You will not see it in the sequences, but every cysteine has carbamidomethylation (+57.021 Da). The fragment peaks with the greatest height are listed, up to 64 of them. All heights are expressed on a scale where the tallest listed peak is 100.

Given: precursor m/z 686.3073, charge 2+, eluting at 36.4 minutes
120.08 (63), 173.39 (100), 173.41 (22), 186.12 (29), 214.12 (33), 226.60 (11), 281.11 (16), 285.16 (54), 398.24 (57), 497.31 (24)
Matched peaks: imm(F) 120.08, a2 186.12, b2 214.12, y2 281.11, b3 285.16, b4 398.24, b5 497.31
Suggested sequence: NVAIVYDSNDFD
Chance of being right: 90%
Modified residues: none; Molecular formula: C60H86N14O23; Precursor mass error: +0.7 ppm; Cleavages seen: 5 of 11; Source protein: Leucine-specific-binding protein (livK, A0A0D8FQH3); Location: 187-198; Organism: Ferrimicrobium acidiphilum; Cleavage: one end was not made by the enzyme

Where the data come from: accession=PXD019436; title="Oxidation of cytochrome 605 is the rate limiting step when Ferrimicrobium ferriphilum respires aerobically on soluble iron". Organism(s): Ferrimicrobium acidiphilum DSM 19497. The sample: run type: fraction series; strain: DSM 19497; material: cells; fraction: basic reverse phase fraction 04. Proteolysis was carried out with trypsin. Recorded with HCD fragmentation (instrument: Orbitrap Fusion).